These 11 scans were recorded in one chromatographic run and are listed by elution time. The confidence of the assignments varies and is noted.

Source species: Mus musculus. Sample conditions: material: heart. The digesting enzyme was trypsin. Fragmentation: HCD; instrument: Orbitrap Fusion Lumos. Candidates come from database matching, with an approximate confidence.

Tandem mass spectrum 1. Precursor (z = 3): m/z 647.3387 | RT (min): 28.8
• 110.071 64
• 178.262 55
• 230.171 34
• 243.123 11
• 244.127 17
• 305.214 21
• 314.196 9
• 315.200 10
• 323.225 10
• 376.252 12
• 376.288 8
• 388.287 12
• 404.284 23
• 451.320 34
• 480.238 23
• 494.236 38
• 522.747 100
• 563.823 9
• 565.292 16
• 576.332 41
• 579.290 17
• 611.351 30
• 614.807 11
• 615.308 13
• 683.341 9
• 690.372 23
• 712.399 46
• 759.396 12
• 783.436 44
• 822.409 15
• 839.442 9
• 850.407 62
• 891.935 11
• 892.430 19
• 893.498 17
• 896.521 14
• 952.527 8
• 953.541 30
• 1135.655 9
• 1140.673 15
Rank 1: [TMTpro]-VGN[Deamidated]GGC[Carbamidomethyl]HGLATC[Carbamidomethyl]K[TMTpro]
Match probability: 98%
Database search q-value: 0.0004
Precursor neutral mass: 1938.994 Da
Peak labels:
ion	m/z
y_1 +K[TMTpro]	451.320
y_2 +C[Carbamidomethyl]	611.351
y_3 +T	712.399
y_4 +A	783.436
y_5 +L	896.521
y_6 +G	953.541
b_1 +[TMTpro]-V	404.284
b_3 +GN[Deamidated]	576.332
b_5 +GG	690.372
b_6 +C[Carbamidomethyl]	850.407
b_7(2+) +H	494.236
b_8(2+) +G	522.747
b_9(2+) +L	579.290
b_10(2+) +A	614.807
a_1	376.288
a_6	822.409
imm H	110.071
tag ion	305.214
b_10(2+) isotope	615.308

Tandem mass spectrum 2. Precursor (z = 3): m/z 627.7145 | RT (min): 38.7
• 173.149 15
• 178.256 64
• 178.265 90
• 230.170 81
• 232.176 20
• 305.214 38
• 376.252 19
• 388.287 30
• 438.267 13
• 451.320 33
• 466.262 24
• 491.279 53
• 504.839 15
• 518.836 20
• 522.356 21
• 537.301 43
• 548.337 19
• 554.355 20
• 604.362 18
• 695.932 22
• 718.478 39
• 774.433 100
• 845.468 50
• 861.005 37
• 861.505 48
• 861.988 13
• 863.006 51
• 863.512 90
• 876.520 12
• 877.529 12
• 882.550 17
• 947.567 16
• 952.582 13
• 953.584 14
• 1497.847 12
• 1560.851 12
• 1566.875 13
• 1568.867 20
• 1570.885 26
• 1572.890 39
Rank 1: [TMTpro]-ADIK[TMTpro]APED[Dehydrated]K[TMTpro]
Match probability: 85%
Other candidates: other (15%)
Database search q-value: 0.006
Precursor neutral mass: 1880.122 Da
Peak labels:
ion	m/z
y_1 +K[TMTpro]	451.320
y_2 +D[Dehydrated]	548.337
y_4 +PE	774.433
y_5 +A	845.468
y_7(2+) +IK[TMTpro]	695.932
b_1 +[TMTpro]-A	376.252
b_2 +D	491.279
b_3 +I	604.362
b_4(2+) +K[TMTpro]	518.836
b_5(2+) +A	554.355
tag ion	305.214

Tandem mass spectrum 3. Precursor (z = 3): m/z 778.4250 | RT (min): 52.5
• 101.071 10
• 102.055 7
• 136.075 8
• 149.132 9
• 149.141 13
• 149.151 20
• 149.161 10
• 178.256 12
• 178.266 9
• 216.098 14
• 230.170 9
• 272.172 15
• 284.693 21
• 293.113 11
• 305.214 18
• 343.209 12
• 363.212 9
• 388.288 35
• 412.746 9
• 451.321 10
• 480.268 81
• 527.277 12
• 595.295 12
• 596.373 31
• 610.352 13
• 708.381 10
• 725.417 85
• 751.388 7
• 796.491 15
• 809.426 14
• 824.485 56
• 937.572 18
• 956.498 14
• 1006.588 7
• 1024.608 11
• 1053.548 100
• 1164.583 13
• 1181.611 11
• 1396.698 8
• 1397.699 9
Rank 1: K[TMTpro]YEVLSQQPFTLDHAPR
Match probability: 95%
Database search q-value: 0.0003
Precursor neutral mass: 2332.253 Da
Peak labels:
ion	m/z
y_2 +PR	272.172
y_3 +A	343.209
y_4 +H	480.268
y_5 +D	595.295
y_6 +L	708.381
y_7 +T	809.426
y_8 +F	956.498
y_9 +P	1053.548
y_9(2+)	527.277
y_10 +Q	1181.611
y_12 +SQ	1396.698
b_2 +K[TMTpro]Y	596.373
b_3 +E	725.417
b_3(2+)	363.212
b_4 +V	824.485
b_4(2+)	412.746
b_5 +L	937.572
b_6 +S	1024.608
y_10-NH3	1164.583
b_6-H2O	1006.588
a_4	796.491
int(SQ)	216.098
int(YE)	293.113
imm Q	101.071
imm E	102.055
imm Y	136.075
tag ion	305.214
y_12 isotope	1397.699

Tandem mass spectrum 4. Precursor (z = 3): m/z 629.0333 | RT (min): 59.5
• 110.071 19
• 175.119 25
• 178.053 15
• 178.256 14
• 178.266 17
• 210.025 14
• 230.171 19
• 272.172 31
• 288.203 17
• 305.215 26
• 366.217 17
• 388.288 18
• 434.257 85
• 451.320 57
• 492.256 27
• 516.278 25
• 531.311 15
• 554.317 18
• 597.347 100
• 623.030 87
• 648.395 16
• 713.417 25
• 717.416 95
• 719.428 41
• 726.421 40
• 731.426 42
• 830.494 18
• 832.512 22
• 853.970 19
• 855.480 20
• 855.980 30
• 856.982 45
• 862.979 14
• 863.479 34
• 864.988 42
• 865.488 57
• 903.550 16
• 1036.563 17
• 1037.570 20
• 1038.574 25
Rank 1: unassigned
Precursor neutral mass: 1884.078 Da

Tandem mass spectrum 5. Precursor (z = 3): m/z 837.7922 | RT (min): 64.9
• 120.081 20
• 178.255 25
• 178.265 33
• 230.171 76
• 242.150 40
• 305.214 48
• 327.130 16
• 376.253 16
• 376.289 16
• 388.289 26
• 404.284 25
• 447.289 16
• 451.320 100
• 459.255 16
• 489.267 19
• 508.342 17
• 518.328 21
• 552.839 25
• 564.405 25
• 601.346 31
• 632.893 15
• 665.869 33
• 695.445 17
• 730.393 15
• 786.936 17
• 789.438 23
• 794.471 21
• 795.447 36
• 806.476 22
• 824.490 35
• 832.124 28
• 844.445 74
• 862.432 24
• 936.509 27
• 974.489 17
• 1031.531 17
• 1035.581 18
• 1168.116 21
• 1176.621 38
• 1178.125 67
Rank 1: [TMTpro]-VNVK[TMTpro]NEEIDEMIK[TMTpro], carrying a calcium ion in place of two protons (+37.947 Da) at an undetermined site
Match probability: 90%
Precursor neutral mass: 2510.355 Da
Peak labels:
ion	m/z
y_1 +K[TMTpro]	451.320
y_2 +I	564.405
y_3 +M	695.445
y_4 +E	824.490
b_1 +[TMTpro]-V	404.284
b_2 +N	518.328
b_6(2+)	665.869
b_7(2+) +E	730.393
b_8(2+) +I	786.936
b_9(2+) +D	844.445
b_11(2+) +EM	974.489
y_4-H2O	806.476
y_6-NH3	1035.581
a_1	376.289
prec-NH3(3+)	832.124
tag ion	305.214

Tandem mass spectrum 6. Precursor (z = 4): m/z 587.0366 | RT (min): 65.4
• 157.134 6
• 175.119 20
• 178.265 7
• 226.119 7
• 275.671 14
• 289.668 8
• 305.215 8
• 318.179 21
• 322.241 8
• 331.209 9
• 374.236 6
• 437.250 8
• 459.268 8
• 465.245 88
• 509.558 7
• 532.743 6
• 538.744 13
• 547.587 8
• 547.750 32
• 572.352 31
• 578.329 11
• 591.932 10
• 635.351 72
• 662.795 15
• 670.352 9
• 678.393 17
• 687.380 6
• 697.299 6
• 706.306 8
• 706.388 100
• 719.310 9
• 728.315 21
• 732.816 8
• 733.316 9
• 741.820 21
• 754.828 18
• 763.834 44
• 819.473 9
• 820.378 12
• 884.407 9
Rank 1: [TMTpro]-C[Carbamidomethyl]IGAIAMTEPGAGSDLQGVR plus a calcium ion in place of two protons (+37.947 Da), site not determined
Match probability: 90%
Precursor neutral mass: 2344.117 Da
Peak labels:
ion	m/z
y_1 +R	175.119
y_3 +GV	331.209
y_4 +Q	459.268
y_5 +L	572.352
y_6 +D	687.380
y_13(2+)	662.795
y_14(2+) +M	728.315
y_15(2+) +A	763.834
y_16(2+) +I	820.378
y_18(2+) +GA	884.407
b_1 +[TMTpro]-C[Carbamidomethyl]	465.245
b_2 +I	578.329
b_3 +G	635.351
b_4 +A	706.388
b_5 +I	819.473
y_6-NH3	670.352
y_14-H2O(2+)	719.310
y_15-H2O(2+)	754.828
a_1	437.250
a_4	678.393
int(PGA)	226.119
tag ion	305.215

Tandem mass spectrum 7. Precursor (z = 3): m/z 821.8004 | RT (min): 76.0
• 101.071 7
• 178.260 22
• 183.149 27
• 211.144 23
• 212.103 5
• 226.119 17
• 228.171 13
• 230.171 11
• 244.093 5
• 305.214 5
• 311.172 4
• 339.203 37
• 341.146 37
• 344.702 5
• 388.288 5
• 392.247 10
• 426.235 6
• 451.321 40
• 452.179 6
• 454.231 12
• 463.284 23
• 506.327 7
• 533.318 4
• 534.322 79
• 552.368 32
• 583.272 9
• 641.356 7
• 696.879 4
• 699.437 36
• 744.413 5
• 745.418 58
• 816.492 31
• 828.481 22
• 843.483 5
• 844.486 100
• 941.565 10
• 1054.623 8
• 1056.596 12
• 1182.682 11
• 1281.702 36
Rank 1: [TMTpro]-SAAPGGVPLQPQDLEFTK[TMTpro]
Match probability: 99%
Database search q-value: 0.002
Precursor neutral mass: 2462.379 Da
Peak labels:
ion	m/z
y_1 +K[TMTpro]	451.321
y_2 +T	552.368
y_3 +F	699.437
y_4 +E	828.481
y_5 +L	941.565
y_6 +D	1056.596
y_8 +PQ	1281.702
y_8(2+)	641.356
b_1 +[TMTpro]-S	392.247
b_2 +A	463.284
b_3 +A	534.322
b_6 +PGG	745.418
b_7 +V	844.486
b_9 +PL	1054.623
b_10 +Q	1182.682
a_3	506.327
a_7	816.492
int(PL-CO)	183.149
int(PL)	211.144
int(PGG)	212.103
int(QP)	226.119
int(QD)	244.093
int(PGGV)	311.172
int(PLQ)	339.203
int(PQD)	341.146
int(PQDL)	454.231
int(PQDLE)	583.272
imm Q	101.071
tag ion	305.214

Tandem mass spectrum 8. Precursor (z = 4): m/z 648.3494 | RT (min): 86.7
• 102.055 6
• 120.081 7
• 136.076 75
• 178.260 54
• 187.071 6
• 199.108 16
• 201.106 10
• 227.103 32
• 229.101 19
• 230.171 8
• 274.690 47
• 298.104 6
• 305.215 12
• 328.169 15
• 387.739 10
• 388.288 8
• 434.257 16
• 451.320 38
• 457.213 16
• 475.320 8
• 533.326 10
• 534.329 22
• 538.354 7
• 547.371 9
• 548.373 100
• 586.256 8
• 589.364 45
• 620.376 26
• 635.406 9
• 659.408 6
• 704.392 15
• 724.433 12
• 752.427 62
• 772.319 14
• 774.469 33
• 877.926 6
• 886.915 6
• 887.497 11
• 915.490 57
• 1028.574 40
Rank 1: [TMTpro]-GLNYYLPM[Oxidation]VEEGEPEPK[TMTpro] at M+1
Match probability: 80%
Other candidates: [TMTpro]-GLNYYLP[Oxidation]MVEEGEPEPK[TMTpro] at M+1 (10%)
Same sequence; the site is what is uncertain.
Precursor neutral mass: 2589.368 Da (M+1 peak)
Peak labels (best match):
ion	m/z
y_1 +K[TMTpro]	451.320
y_2 +P	548.373
y_2(2+)	274.690
y_4 +PE	774.469
y_4(2+)	387.739
b_2 +[TMTpro]-GL	475.320
b_3 +N	589.364
b_4 +Y	752.427
b_5 +Y	915.490
b_6 +L	1028.574
y_3-H2O	659.408
a_4	724.433
a_5	887.497
int(EG)	187.071
int(EP-CO)	199.108
int(EP)	227.103
imm E	102.055
imm Y	136.076
tag ion	305.215

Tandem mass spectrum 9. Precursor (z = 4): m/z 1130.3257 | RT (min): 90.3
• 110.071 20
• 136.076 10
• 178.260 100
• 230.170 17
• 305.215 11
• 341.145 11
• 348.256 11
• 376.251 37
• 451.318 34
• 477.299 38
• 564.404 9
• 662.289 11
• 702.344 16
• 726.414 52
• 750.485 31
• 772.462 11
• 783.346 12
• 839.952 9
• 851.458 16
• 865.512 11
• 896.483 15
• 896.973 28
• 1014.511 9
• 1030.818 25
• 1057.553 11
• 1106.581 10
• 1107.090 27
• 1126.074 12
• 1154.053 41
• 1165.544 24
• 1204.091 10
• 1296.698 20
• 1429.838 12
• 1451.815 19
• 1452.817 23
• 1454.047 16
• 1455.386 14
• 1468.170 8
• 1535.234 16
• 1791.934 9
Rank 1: [TMTpro]-ATPYNYPVPVRDDGNMPDVPSHPQDPLGPSLDWLK[TMTpro] with a sodium ion in place of a proton (+21.982 Da) (unlocalised)
Match probability: 40%
Other candidates: other (60%)
Precursor neutral mass: 4517.274 Da
Peak labels:
ion	m/z
y_1 +K[TMTpro]	451.318
y_2 +L	564.404
y_3 +W	750.485
y_10	1451.815
y_10(2+)	726.414
y_13 +PQD	1791.934
y_13(2+)	896.483
y_17(2+)	1106.581
b_1 +[TMTpro]-A	376.251
b_2 +T	477.299
b_5 +PYN	851.458
b_6 +Y	1014.511
b_13(2+)	896.973
b_18(2+)	1154.053
a_1	348.256
prec-NH3(4+)	1126.074
int(PQD)	341.145
int(PSHPQD)	662.289
imm H	110.071
imm Y	136.076
tag ion	305.215
y_10 isotope	1452.817

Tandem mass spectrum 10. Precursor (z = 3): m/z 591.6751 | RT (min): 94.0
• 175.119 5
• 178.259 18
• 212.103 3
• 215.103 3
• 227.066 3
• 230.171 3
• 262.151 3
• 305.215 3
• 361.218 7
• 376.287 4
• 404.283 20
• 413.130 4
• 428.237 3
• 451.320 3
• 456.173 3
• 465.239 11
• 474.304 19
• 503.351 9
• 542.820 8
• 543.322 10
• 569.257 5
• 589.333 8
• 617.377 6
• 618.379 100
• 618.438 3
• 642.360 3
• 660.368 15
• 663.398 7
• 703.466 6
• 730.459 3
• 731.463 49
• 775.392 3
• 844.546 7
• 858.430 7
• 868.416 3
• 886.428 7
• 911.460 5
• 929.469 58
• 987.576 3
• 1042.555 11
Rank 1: [TMTpro]-VVDLLAT[Dehydrated]DADIVSR
Match probability: 80%
Other candidates: [TMTpro]-VVDLLATD[Dehydrated]ADIVSR (5%)
Same sequence; the site is what is uncertain.
Precursor neutral mass: 1772.003 Da
Peak labels (best match):
ion	m/z
y_1 +R	175.119
y_2 +S	262.151
y_3 +V	361.218
y_4 +I	474.304
y_5 +D	589.333
y_6 +A	660.368
y_7 +D	775.392
y_8 +T[Dehydrated]	858.430
y_9 +A	929.469
y_9(2+)	465.239
y_10 +L	1042.555
b_1 +[TMTpro]-V	404.283
b_2 +V	503.351
b_3 +D	618.379
b_4 +L	731.463
b_5 +L	844.546
y_6-H2O	642.360
y_9-H2O	911.460
a_1	376.287
a_4	703.466
int(VD)	215.103
tag ion	305.215

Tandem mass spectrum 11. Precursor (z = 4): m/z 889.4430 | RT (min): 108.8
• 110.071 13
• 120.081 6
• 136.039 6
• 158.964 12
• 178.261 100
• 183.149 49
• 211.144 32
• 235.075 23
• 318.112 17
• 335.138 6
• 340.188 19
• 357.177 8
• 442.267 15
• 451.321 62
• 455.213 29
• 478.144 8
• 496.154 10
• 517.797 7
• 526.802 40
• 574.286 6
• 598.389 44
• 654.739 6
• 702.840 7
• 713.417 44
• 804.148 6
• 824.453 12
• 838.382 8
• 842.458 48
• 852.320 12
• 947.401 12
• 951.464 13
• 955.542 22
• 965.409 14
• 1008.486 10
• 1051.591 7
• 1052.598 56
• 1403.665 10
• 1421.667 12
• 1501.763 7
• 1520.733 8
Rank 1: SM[Oxidation]TC[Carbamidomethyl]PTTGIPEEMLTHIGSVASSVPLEDFK[TMTpro]
Match probability: 90%
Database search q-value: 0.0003
Precursor neutral mass: 3553.743 Da
Peak labels:
ion	m/z
y_1 +K[TMTpro]	451.321
y_2 +F	598.389
y_3 +D	713.417
y_4 +E	842.458
y_5 +L	955.542
y_6 +P	1052.598
y_6(2+)	526.802
b_2 +SM[Oxidation]	235.075
b_4 +TC[Carbamidomethyl]	496.154
b_8	852.320
b_9 +I	965.409
b_27(2+)	1421.667
y_4-H2O	824.453
y_6-H2O(2+)	517.797
b_3-H2O	318.112
b_4-H2O	478.144
b_9-H2O	947.401
int(IP-CO)	183.149
int(IP)	211.144
int(IPE)	340.188
int(PTTG)	357.177
int(PLED)	455.213
imm H	110.071
imm F	120.081